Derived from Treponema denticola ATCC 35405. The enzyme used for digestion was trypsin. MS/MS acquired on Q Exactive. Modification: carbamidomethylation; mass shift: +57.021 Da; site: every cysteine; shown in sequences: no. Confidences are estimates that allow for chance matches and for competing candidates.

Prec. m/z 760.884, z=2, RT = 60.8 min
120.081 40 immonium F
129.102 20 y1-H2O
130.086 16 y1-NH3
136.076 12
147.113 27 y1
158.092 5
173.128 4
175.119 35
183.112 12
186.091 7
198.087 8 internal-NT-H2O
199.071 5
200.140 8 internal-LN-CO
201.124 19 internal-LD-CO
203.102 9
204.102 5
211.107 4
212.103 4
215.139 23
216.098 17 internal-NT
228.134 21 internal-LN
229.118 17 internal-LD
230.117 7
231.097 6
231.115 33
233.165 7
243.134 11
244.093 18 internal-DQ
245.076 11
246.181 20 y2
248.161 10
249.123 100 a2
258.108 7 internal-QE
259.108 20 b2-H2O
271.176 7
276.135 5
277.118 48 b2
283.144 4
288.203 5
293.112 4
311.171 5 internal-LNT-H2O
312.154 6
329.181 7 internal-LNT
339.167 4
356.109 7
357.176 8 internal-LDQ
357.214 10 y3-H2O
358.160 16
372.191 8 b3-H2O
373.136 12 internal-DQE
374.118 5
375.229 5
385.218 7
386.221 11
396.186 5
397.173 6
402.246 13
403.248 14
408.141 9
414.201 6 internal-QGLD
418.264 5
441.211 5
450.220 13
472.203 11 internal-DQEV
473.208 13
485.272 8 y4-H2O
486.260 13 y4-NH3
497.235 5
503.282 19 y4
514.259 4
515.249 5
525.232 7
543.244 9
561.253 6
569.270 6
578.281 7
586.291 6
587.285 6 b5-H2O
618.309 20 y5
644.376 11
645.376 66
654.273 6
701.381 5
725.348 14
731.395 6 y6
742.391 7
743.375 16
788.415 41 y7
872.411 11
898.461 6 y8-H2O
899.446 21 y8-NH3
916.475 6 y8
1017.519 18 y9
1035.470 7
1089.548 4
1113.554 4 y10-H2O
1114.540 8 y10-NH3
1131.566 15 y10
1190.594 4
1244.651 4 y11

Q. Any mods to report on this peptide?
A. No, nothing to report.

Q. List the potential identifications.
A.
1. EFLNTQGLDQEVK [99%]
Likely interfering peptide: IEDEYFFQSDTK, 2+, precursor 761.34. Ions: b2 243.134, y2 248.161, b3 358.160, y4 450.220, y5 578.281, y6 725.348, y7 872.411